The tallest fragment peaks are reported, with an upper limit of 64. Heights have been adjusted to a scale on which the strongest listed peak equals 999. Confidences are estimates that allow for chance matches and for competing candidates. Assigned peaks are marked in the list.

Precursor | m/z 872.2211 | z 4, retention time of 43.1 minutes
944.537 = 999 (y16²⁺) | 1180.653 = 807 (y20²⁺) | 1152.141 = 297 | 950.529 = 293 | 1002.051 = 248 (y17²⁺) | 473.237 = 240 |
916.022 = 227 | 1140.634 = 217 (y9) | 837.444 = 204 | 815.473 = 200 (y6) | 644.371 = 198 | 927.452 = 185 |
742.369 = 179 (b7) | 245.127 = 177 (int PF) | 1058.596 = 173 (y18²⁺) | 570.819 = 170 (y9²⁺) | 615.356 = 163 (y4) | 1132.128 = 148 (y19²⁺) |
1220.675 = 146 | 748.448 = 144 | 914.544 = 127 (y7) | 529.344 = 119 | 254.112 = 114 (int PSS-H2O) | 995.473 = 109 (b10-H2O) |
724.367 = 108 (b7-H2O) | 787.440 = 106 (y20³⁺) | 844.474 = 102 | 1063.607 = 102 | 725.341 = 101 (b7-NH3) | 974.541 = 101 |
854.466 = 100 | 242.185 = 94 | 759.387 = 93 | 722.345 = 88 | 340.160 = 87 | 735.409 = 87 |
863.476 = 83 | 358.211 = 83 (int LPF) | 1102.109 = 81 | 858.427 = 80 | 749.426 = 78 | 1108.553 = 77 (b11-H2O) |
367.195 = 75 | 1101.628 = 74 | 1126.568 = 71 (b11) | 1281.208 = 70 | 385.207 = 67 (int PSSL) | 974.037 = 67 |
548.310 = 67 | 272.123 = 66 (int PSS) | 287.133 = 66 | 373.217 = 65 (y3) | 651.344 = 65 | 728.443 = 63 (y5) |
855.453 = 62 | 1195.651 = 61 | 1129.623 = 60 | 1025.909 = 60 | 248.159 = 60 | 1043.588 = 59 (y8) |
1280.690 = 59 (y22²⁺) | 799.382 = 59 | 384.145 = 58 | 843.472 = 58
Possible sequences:
  LVQNGTEPSSLPFLDPNARPLVPEVSIK(+114.03)TPR [uncertain]
Observed mass: 3484.855 Da

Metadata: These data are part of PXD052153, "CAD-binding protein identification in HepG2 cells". Biological source: Homo sapiens. Protein cleavage by trypsin. Spectra from Q Exactive, fragmentation method HCD.